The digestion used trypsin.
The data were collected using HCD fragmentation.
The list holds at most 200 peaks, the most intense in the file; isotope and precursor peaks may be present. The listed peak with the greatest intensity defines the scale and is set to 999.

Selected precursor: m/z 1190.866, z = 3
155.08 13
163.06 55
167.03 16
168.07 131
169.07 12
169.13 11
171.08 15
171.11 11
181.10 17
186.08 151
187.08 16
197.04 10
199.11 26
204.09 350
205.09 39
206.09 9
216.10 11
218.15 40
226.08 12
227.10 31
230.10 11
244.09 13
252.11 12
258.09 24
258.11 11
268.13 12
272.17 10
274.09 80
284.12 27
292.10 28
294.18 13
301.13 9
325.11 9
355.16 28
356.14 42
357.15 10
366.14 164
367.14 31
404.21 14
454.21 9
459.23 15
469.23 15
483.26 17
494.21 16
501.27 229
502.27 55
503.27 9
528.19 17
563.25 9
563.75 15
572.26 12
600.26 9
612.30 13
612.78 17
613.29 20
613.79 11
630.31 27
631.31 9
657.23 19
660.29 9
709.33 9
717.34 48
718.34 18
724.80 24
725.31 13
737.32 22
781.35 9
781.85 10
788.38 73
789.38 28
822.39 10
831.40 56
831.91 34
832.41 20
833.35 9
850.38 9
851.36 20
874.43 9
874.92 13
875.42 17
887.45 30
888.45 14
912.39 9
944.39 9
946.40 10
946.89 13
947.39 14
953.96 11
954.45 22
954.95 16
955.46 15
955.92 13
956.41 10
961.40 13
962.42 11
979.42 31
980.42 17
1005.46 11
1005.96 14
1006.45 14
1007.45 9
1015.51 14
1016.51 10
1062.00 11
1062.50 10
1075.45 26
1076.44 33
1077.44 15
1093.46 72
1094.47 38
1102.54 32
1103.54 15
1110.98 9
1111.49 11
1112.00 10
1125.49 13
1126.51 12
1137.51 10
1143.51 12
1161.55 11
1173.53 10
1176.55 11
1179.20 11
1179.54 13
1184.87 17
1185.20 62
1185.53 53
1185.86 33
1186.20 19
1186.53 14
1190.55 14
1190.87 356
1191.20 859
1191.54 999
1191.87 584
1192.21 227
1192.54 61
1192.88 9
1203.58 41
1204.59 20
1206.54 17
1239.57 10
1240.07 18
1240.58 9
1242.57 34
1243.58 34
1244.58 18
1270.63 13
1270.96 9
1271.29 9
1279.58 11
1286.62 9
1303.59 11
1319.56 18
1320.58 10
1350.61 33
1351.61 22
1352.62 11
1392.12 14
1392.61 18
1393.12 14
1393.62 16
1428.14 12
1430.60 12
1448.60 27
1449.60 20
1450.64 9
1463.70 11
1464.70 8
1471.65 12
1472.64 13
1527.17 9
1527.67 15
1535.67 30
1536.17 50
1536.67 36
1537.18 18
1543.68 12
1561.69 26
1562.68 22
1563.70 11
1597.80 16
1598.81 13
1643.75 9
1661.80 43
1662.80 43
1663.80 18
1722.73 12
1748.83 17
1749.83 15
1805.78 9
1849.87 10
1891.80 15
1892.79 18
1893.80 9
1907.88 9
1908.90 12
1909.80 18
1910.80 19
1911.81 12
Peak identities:
int. PG	155.08
int. VA	171.11
int. PT-H2O	181.10
int. PT	199.11
a2	216.10
y2	218.15
b2-H2O	226.08
int. PE	227.10
b2	244.09
int. HN	252.11
int. GEA	258.11
int. EPG	284.12
int. PGEA	355.16
int. PEE	356.14
int. NQN	357.15
y4	404.21
int. PTLM[+15.9949]	459.23
int. PEEL	469.23
y5-H2O	483.26
int. HNQN	494.21
y5	501.27
y5+i	502.27
y5+2i	503.27
b5	600.26
y6-H2O	612.30
y6-NH3	613.29
y6	630.31
y6+i	631.31
b11²⁺	660.29
a6	709.33
y7	717.34
y7+i	718.34
b12²⁺	724.80
b12²⁺+i	725.31
b6	737.32
b13²⁺	781.35
b13²⁺+i	781.85
y8	788.38
y8+i	789.38
y16-H2O²⁺	822.39
y16²⁺	831.40
y16²⁺+i	831.91
y16²⁺+2i	832.41
b7-H2O	833.35
b7	851.36
y17²⁺	874.92
y17²⁺+i	875.42
y9	887.45
y9+i	888.45
b16-H2O²⁺	946.40
b16-NH3²⁺	946.89
b16-NH3²⁺+i	947.39
b8-H2O	961.40
b8	979.42
b8+i	980.42
y19²⁺	1005.46
y19²⁺+i	1005.96
y10	1015.51
y10+i	1016.51
y20²⁺	1062.00
y20²⁺+i	1062.50
b9-H2O	1075.45
b9-NH3	1076.44
b9-NH3+i	1077.44
b9	1093.46
b9+i	1094.47
y11	1102.54
y11+i	1103.54
b19²⁺	1110.98
b19²⁺+i	1111.49
b19²⁺+2i	1112.00
parent-H2O³⁺	1184.87
parent-NH3³⁺	1185.20
parent-NH3³⁺+i	1185.53
parent-NH3³⁺+2i	1185.86
parent-NH3³⁺+3i	1186.20
parent³⁺	1190.87
parent³⁺+i	1191.20
parent³⁺+2i	1191.54
parent³⁺+3i	1191.87
y12	1203.58
y12+i	1204.59
y23²⁺	1239.57
y23²⁺+i	1240.07
y23²⁺+2i	1240.58
y13-CH4SO	1286.62
b11	1319.56
b11+i	1320.58
y13	1350.61
y13+i	1351.61
y13+2i	1352.62
b24²⁺	1392.12
b24²⁺+i	1392.61
b24²⁺+2i	1393.12
b24²⁺+3i	1393.62
b12-H2O	1430.60
b12	1448.60
b12+i	1449.60
y14	1463.70
y14+i	1464.70
b27-NH3²⁺	1527.17
b27-NH3²⁺+i	1527.67
b27²⁺	1535.67
b27²⁺+i	1536.17
b27²⁺+2i	1536.67
b27²⁺+3i	1537.18
b13-H2O	1543.68
b13	1561.69
b13+i	1562.68
b13+2i	1563.70
y16-CH4SO	1597.80
y16-CH4SO+i	1598.81
y16	1661.80
y16+i	1662.80
y16+2i	1663.80
y17	1748.83
y17+i	1749.83
y18	1849.87
b16-H2O	1891.80
b16-H2O+i	1892.79
b16-H2O+2i	1893.80
b16	1909.80
b16+i	1910.80
b16+2i	1911.81
Shortlist:
#1 ENENIHNQNPEELC[+57.0215]TSPTLM[+15.9949]TSQVASEPGEAK	0.99
Elemental formula: C145H232N42O59S2
Calculated mass: 3569.5886 Da
Residues whose order the peaks leave open: E1-N2, E3-I5, P10-E11, P17-T18, G29-E30, A31-K32